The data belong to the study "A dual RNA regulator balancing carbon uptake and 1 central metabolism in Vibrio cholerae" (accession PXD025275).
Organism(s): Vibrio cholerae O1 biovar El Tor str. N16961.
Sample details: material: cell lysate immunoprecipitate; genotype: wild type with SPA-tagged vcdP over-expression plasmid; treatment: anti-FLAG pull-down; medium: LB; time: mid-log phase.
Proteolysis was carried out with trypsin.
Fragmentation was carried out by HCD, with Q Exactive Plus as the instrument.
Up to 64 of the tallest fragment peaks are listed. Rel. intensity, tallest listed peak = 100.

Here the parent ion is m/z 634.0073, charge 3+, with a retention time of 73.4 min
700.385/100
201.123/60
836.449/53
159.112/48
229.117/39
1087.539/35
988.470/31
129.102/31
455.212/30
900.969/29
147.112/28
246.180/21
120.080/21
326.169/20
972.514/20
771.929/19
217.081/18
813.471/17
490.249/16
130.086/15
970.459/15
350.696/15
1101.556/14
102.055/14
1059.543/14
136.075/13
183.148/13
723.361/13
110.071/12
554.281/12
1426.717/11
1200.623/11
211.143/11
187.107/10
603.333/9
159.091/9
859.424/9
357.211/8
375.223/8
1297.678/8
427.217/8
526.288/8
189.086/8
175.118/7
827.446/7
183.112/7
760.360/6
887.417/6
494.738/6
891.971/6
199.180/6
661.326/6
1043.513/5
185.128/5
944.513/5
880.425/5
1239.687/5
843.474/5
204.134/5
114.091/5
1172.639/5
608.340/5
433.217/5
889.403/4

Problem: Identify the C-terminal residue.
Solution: K = lysine.

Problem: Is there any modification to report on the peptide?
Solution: No reportable modification.

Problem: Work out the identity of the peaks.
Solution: y1 147.112, y2 246.180, y3 375.223, y4 490.249, y5 603.333, y6 700.385, y6^2+ 350.696, y7 813.471, y11 1239.687, y13^2+ 771.929, y14^2+ 836.449, y15^2+ 900.969, b2 229.117, b5 661.326, b7 887.417, b8 988.470, b8^2+ 494.738, b9 1087.539, b10 1200.623, b11 1297.678, y1-H2O 129.102, y1-NH3 130.086, y3-H2O 357.211, y14-H2O^2+ 827.446, y15-H2O^2+ 891.971, b8-H2O 970.459, a2 201.123, a7 859.424, a9 1059.543, int(LP-CO) 183.148, int(LP) 211.143, int(PLD) 326.169, int(PETV) 427.217, int(EFR) 433.217, int(PLDE) 455.212, int(PLDEV) 554.281, immonium E 102.055, immonium F 120.080

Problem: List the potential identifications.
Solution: VEEFRPETVLPLDEVK, almost certain

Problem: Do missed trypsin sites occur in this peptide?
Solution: The peptide contains none.